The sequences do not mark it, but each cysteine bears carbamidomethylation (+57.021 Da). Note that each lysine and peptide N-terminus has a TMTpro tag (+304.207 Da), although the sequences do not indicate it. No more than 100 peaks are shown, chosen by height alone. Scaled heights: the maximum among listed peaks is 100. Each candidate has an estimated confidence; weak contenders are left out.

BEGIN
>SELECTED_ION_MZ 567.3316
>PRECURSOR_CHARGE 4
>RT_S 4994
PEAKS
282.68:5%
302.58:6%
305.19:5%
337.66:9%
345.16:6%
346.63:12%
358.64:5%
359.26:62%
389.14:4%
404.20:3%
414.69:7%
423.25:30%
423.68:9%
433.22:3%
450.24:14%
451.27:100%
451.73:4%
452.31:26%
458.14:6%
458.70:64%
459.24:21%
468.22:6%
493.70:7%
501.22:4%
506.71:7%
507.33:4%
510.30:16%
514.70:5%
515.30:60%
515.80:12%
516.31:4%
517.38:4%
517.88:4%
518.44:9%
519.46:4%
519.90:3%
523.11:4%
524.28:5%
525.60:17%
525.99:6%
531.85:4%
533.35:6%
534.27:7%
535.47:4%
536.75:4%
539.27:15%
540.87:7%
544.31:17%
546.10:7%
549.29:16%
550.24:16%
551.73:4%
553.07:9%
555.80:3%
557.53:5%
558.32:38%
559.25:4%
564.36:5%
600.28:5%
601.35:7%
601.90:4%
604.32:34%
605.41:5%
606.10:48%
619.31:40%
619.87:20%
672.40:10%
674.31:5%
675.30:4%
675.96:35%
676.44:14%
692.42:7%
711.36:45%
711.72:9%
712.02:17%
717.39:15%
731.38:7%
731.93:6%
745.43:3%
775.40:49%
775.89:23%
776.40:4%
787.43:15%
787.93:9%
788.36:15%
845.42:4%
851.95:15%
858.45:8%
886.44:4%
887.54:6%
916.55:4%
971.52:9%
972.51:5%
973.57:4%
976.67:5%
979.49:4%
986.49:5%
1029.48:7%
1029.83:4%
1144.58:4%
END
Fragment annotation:
- y1 +K, 451.27
- y2 +I, 564.36
- y3 +Q, 692.42
- y3++, 346.63
- y8++, 619.31
- y9++ +I, 675.96
- y10++ +A, 711.36
- y11++ +Q, 775.40
- b3 +ANN, 604.32
- b4 +L, 717.39
- b4++, 359.26
- b5 +Q, 845.42
- b6 +A, 916.55
- b6++, 458.70
- b7 +I, 1029.48
- b7++, 515.30
- b8 +D, 1144.58
- b12++, 787.93
- b13++ +Q, 851.95
- y4-H2O, 787.43
- b3 M+1, 605.41
Matches:
#1 ANNLQAIDGPYLQIK (confidence 99%)
Modified residues: only the fixed ones; Molecular formula: C90[13C]14H170N22[15N]4O29; Monoisotopic mass: 2265.2978 Da; Explained intensity: 45%; Bond coverage: 9 of 14; Source protein: L-malyl-CoA/beta-methylmalyl-CoA lyase, actinobacterial type (KY5_6785c, A0A291QK24); Neutral mass: 2265.297 Da; Stretches of unproven order: A1-N3, G9-L12

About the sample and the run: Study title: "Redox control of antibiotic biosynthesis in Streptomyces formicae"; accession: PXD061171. The analysed material came from Streptomyces formicae. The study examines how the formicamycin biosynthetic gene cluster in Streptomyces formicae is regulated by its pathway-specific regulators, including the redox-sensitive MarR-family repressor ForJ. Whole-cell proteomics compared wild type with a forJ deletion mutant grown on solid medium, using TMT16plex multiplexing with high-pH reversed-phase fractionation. Experimental condition: material: whole-cell biomass; medium: SFM agar; time: 5 days growth. Protease used: trypsin. Acquisition: CID on Orbitrap Eclipse. Fragment m/z values are accurate only to about 0.5.